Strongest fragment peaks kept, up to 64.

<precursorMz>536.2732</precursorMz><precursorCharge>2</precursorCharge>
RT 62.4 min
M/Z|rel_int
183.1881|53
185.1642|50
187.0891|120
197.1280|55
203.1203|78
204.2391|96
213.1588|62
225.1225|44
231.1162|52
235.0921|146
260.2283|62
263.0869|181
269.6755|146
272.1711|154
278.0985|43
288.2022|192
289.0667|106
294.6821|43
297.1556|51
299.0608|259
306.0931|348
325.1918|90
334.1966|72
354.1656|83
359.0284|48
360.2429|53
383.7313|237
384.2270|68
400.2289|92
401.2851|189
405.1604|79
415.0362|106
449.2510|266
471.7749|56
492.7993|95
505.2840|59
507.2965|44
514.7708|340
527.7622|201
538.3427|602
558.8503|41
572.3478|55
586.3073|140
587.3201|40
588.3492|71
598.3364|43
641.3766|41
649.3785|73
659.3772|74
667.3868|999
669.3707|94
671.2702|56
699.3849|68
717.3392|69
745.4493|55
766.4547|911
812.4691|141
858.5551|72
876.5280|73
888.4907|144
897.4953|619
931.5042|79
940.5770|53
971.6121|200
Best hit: (carb)-MMVEHLLR (very strong)
Elemental formula: C45H78N14O12S2 | Calculated monoisotopic mass: 1070.5365 Da | Precursor mass error: -4.3 ppm | Explained intensity: 56% | Bonds covered: 6 of 7 | Species: Homo sapiens | Order taken from the database: L7-R8
Fragment annotation: 203.1203 MV-28 internal | 231.1162 MV internal | 269.6755 y4(2+) | 278.0985 a2 | 288.2022 y2 | 306.0931 b2 | 325.1918 y5-18(2+) | 334.1966 y5(2+) | 383.7313 y6(2+) | 401.2851 y3 | 405.1604 b3 | 449.2510 y7(2+) | 527.7622 parent-17(2+) | 538.3427 y4 | 649.3785 y5-18 | 667.3868 y5 | 766.4547 y6 | 897.4953 y7

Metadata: The sample comes from Homo sapiens. Conditions of this sample: strain: BT-474; material: cultured breast cancer cells; extract: full proteome, hydrophilic strong anion exchange fractionation; fraction: 7. Digestion: trypsin. The technique used to fragment the peptides was HCD.